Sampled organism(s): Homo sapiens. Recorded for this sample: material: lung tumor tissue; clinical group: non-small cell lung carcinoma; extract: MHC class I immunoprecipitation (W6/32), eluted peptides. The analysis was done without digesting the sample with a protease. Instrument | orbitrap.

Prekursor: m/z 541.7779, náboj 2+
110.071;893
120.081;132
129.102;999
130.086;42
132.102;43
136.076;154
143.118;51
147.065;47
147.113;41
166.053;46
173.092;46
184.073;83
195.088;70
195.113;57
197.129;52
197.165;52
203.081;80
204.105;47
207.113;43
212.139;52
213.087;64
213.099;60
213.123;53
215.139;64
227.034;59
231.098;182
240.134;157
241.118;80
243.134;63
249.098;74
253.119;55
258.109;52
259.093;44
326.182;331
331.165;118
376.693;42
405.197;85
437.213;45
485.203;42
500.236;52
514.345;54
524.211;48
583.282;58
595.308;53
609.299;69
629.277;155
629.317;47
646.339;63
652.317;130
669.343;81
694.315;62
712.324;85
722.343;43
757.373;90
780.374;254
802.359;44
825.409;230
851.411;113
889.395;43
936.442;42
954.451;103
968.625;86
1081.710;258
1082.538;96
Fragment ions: H immonium = 110.07 | y1 = 132.10 | b2-H2O = 240.13 | b2-NH3 = 241.12 | y3 = 326.18 | y4-NH3 = 437.21 | int. LEEQ = 500.24 | int. EEQH = 524.21 | y5 = 583.28 | b5 = 629.32 | y6-H2O = 694.32 | y6 = 712.32 | b6 = 757.37 | y7 = 825.41 | y8-H2O = 936.44 | y8 = 954.45
Leading candidate: KELEEQHGI - high, 99%
PTMs: none
Elemental formula: C46H75N13O17
Calculated mass: 1081.5404 Da
Error: +0.8 ppm
Backbone bonds with an ion: 7 of 8
From protein: Transaldolase (TALDO1, P37837)
Residues: 154-162
Taxon: Homo sapiens
Neutral mass: 1081.541 Da
Residues whose order the peaks leave open: H7-G8